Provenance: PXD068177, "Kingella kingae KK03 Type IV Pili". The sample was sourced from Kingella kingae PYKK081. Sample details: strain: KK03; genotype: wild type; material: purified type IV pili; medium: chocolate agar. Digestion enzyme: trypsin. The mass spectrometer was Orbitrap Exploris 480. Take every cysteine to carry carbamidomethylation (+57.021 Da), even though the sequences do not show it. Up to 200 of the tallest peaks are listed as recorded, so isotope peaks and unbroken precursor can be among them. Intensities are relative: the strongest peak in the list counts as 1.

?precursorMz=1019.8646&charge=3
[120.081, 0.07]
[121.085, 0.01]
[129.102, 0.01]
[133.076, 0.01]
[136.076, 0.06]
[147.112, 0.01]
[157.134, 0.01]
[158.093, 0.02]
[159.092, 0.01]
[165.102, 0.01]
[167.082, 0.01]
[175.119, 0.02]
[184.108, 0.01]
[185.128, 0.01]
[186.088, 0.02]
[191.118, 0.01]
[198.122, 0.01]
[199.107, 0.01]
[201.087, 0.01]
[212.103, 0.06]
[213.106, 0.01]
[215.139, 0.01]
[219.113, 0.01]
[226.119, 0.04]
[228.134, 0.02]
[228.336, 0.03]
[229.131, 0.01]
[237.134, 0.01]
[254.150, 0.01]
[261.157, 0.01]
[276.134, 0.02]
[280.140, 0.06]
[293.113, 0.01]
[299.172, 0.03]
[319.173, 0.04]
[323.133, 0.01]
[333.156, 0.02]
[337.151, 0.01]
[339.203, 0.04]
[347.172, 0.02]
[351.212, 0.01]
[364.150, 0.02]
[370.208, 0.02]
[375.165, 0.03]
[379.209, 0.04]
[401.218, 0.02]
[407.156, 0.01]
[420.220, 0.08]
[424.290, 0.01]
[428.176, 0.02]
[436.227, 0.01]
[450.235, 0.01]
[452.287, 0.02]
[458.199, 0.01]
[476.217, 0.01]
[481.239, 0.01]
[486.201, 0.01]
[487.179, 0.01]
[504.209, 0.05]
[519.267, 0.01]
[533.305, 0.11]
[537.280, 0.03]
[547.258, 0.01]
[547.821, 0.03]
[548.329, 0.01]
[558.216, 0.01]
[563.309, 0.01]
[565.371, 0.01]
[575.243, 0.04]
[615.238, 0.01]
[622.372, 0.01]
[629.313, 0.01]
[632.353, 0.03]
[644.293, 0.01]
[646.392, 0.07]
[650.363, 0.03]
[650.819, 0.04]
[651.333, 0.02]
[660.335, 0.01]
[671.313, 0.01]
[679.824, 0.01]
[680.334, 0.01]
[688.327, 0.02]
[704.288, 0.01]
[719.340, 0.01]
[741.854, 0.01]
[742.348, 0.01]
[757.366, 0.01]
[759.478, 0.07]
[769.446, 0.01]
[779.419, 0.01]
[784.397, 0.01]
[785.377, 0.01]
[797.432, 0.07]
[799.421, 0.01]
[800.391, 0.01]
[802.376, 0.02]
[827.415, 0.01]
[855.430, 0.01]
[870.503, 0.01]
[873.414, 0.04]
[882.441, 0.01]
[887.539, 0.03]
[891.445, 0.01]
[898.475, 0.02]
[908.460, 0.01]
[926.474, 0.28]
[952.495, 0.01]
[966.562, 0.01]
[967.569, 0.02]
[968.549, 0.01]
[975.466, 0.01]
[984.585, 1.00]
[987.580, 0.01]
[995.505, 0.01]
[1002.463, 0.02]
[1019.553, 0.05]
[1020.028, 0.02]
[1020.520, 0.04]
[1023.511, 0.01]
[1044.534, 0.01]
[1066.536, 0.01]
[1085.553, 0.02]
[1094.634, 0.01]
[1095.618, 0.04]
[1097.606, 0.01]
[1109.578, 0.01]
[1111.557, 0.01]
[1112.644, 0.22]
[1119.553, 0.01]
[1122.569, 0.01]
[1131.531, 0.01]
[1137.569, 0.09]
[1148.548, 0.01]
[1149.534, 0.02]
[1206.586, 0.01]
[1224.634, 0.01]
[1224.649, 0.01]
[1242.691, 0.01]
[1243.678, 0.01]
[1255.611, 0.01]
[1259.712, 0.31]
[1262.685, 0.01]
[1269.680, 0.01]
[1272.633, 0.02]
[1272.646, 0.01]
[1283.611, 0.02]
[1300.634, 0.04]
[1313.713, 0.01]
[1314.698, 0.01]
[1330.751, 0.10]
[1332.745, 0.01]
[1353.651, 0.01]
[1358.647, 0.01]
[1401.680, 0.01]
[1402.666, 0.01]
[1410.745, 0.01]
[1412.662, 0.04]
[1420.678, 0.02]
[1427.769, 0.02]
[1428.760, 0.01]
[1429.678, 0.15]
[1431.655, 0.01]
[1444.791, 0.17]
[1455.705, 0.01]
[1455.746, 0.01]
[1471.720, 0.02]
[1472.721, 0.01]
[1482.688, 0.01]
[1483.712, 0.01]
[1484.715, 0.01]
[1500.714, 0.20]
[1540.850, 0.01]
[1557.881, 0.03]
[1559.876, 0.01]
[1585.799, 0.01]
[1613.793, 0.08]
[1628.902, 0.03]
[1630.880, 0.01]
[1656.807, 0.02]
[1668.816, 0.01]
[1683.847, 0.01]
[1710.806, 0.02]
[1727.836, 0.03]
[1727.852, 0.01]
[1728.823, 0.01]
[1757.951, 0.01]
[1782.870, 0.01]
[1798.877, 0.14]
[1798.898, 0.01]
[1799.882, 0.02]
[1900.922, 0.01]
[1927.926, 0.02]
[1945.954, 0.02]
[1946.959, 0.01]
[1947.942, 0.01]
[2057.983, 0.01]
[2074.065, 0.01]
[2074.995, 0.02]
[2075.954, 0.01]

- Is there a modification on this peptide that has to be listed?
  Modifications to report: none.

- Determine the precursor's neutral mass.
  The value is 3056.572 Da, the product of (m/z − 1.00728) and 3.

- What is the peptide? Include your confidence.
  * AAHVGTLFEPNYEALNAFQPQLIITGSR | high, 99%

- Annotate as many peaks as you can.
  immonium F (120.08); immonium F M+1 (121.09); immonium Y (136.08); internal AL-CO (157.13); y1-NH3 (158.09); y1 (175.12); internal PN-CO (184.11); internal AL (185.13); internal NA (186.09); internal AF-CO (191.12); internal QP-CO (198.12); internal EA (201.09); internal PN (212.10); internal PN M+1 (213.11); internal TL (215.14); internal AF (219.11); internal QP (226.12); internal LN (228.13); internal HV (237.13); internal FQ (276.13); b3 (280.14); internal YE (293.11); internal ALN (299.17); y3 (319.17); internal NAF (333.16); internal PQL (339.20); internal AFQ (347.17); a4 (351.21); internal YEA (364.15); internal ALNA (370.21); internal PNY (375.17); b4 (379.21); internal NYE (407.16); y4 (420.22); b5 (436.23); internal PQLI (452.29); internal EPNY (504.21); b6-H2O (519.27); y5 (533.31); b6 (537.28); y10-H2O++ (547.82); internal PQLII (565.37); internal PNYEA (575.24); a7 (622.37); b7-H2O (632.35); y6 (646.39); b7 (650.36); b12++ (650.82); internal PNYEAL (688.33); b14-H2O++ (741.85); b14-NH3++ (742.35); y7 (759.48); b8-H2O (779.42); b8 (797.43); y8-NH3 (870.50); y8 (887.54); a9 (898.48); b9-H2O (908.46); b9 (926.47); y17-NH3++ (952.50); y9 (984.59); y10-H2O (1094.63); y10-NH3 (1095.62); a11 (1109.58); y10 (1112.64); b11-H2O (1119.55); y20-NH3++ (1122.57); b11 (1137.57); y11-NH3 (1242.69); y11 (1259.71); a12 (1272.63); b12-NH3 (1283.61); b12 (1300.63); y12-NH3 (1313.71); y12 (1330.75); a13 (1401.68); b13-NH3 (1412.66); y13-NH3 (1427.77); b13 (1429.68); y13 (1444.79); a14 (1472.72); b14 (1500.71); y14-NH3 (1540.85); y14 (1557.88); a15 (1585.80); b15 (1613.79); y15 (1628.90); b16-NH3 (1710.81); b16 (1727.84); y16 (1757.95); b17 (1798.88); b17 M+1 (1799.88); b18-H2O (1927.93); b18 (1945.95); b18 M+1 (1946.96)